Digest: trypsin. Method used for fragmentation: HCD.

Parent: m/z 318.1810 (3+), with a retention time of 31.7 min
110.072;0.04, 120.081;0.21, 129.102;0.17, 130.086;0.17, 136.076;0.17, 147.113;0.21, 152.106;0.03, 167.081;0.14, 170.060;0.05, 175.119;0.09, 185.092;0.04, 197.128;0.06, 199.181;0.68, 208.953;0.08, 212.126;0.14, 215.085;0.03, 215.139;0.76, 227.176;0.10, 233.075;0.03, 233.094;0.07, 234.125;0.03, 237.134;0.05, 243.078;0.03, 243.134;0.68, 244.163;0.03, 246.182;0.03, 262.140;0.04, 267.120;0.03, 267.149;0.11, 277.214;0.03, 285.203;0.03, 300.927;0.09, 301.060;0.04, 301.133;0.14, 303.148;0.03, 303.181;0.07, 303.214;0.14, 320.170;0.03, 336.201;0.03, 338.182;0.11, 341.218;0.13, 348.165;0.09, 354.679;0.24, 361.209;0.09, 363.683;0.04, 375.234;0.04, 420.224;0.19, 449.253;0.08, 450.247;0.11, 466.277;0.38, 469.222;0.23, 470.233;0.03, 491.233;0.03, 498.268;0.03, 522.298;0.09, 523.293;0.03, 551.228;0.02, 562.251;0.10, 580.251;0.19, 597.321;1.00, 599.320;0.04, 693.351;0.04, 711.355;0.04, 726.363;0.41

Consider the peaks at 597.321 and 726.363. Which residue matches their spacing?
The gap amounts to 129.042; the matching residue is glutamate (E) at residue mass 129.043.

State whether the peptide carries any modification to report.
No modification to report.

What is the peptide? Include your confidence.
- LLEMYRK: near certain, 99%

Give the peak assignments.
129.10: y1-H2O, 130.09: y1-NH3, 136.08: Imm-Y, 147.11: y1, 199.18: a2, 215.14: internal LE-CO, 227.18: b2, 243.13: internal LE, 285.20: y2-H2O, 303.21: y2, 320.17: internal YR, 354.68: y5-H2O++, 363.68: y5++, 420.22: y6++, 449.25: y3-NH3, 466.28: y3, 580.25: internal EMYR, 597.32: y4, 726.36: y5